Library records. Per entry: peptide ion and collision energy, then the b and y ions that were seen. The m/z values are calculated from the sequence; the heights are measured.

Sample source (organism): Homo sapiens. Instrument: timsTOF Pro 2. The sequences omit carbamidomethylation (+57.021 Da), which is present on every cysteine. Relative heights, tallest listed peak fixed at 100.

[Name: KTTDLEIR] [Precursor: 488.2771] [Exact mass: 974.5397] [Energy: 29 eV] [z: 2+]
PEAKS
230.150|21%(b2) 288.203|15%(y2) 331.198|21%(b3) 417.246|13%(y3) 446.225|19%(b4)
530.330|26%(y4) 559.309|13%(b5) 645.357|10%(y5) 688.351|11%(b6) 746.404|57%(y6)
801.435|16%(b7) 847.452|100%(y7)

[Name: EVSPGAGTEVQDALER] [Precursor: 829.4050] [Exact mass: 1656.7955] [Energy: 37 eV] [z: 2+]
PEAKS
304.162|27%(y2) 316.150|87%(b3) 417.246|38%(y3) 470.225|36%(b5) 488.283|39%(y4)
541.262|66%(b6) 598.283|41%(b7) 603.310|90%(y5) 699.331|15%(b8) 731.368|100%(y6)
828.373|52%(b9) 830.437|65%(y7) 927.442|22%(b10) 959.479|94%(y8) 1055.500|42%(b11)
1060.527|56%(y9) 1117.548|100%(y10) 1170.527|7%(b12) 1188.585|30%(y11) 1241.564|37%(b13)
1245.607|17%(y12) 1342.660|43%(y13) 1354.649|15%(b14) 1429.692|20%(y14)

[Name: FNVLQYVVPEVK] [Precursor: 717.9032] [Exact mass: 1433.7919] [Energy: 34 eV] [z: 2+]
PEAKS
246.181|34%(y2) 262.119|38%(b2) 361.187|100%(b3) 472.277|39%(y4) 474.271|35%(b4)
571.345|25%(y5) 602.330|22%(b5) 670.413|45%(y6) 765.393|6%(b6) 833.477|37%(y7)
864.461|32%(b7) 961.535|36%(y8) 963.530|36%(b8) 1074.619|25%(y9) 1173.688|12%(y10)
1287.731|25%(y11)

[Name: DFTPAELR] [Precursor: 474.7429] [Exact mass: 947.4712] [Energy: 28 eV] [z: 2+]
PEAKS
263.103|14%(b2) 288.203|13%(y2) 364.150|12%(b3) 417.246|12%(y3) 488.283|33%(y4)
585.336|100%(y5) 686.383|24%(y6)

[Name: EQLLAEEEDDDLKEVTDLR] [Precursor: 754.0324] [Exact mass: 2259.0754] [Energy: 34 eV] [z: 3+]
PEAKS
258.108|69%(b2) 371.193|100%(b3) 603.346|22%(y5) 684.356|47%(b6) 732.389|45%(y6)
788.870|87%(y13++) 853.392|41%(y14++) 860.484|8%(y7) 888.910|60%(y15++) 929.434|48%(b16++)
945.452|42%(y16++) 986.947|20%(b17++) 1001.994|88%(y17++)

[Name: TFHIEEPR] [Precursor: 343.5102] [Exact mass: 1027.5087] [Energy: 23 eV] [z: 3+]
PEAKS
272.172|65%(y2) 390.704|100%(y6++) 464.238|85%(y7++) 499.266|32%(b4) 530.257|31%(y4)
643.341|58%(y5) 780.400|49%(y6)

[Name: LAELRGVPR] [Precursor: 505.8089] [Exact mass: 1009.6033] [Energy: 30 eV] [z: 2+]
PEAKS
272.172|92%(y2) 371.240|82%(y3) 427.255|50%(b4) 428.262|100%(y4) 583.356|65%(b5)
584.363|24%(y5) 640.378|41%(b6) 739.446|75%(b7) 826.489|34%(y7) 836.499|73%(b8)
897.526|28%(y8)

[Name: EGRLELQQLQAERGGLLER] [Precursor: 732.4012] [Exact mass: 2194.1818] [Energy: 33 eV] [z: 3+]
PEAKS
343.172|100%(b3) 400.741|60%(y7++) 585.299|85%(b5) 621.352|54%(y11++) 644.373|69%(y6)
698.383|67%(b6) 870.474|80%(y15++) 954.500|63%(b8) 1011.042|78%(b18++) 1067.584|90%(b9)

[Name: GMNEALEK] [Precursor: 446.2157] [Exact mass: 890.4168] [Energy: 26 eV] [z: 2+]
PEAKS
276.155|7%(y2) 303.112|2%(b3) 389.239|10%(y3) 432.155|2%(b4) 460.277|19%(y4)
503.192|2%(b5) 589.319|12%(y5) 616.276|3%(b6) 703.362|100%(y6) 745.319|2%(b7)
834.403|4%(y7)

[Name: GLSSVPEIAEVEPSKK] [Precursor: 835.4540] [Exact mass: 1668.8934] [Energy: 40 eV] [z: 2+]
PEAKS
345.177|48%(b4) 444.245|51%(b5) 459.293|66%(y4) 588.335|49%(y5) 670.341|21%(b7)
687.404|44%(y6) 783.425|55%(b8) 816.446|48%(y7) 854.462|40%(b9) 887.483|48%(y8)
1000.567|56%(y9) 1211.615|32%(b12) 1226.663|100%(y11)

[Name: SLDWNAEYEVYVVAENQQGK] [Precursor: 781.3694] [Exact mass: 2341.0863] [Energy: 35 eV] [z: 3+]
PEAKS
201.123|100%(b2) 460.251|97%(y4) 502.230|42%(b4) 574.294|73%(y5) 703.337|54%(y6)
774.374|74%(y7) 873.442|81%(y8) 972.511|15%(y9) 1108.458|55%(b9) 1135.574|35%(y10)
1207.527|65%(b10)

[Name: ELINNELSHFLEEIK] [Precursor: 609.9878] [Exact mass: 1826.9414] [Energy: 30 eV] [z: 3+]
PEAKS
389.239|88%(y3) 558.308|95%(y9++) 736.873|98%(y12++) 778.435|81%(y6) 793.415|85%(y13++)
915.493|100%(y7) 1002.525|71%(y8)

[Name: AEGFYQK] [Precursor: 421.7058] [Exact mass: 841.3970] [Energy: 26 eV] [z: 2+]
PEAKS
201.087|9%(b2) 258.108|2%(b3) 275.171|9%(y2) 438.235|17%(y3) 568.240|4%(b5)
585.303|5%(y4) 642.325|100%(y5) 771.367|19%(y6)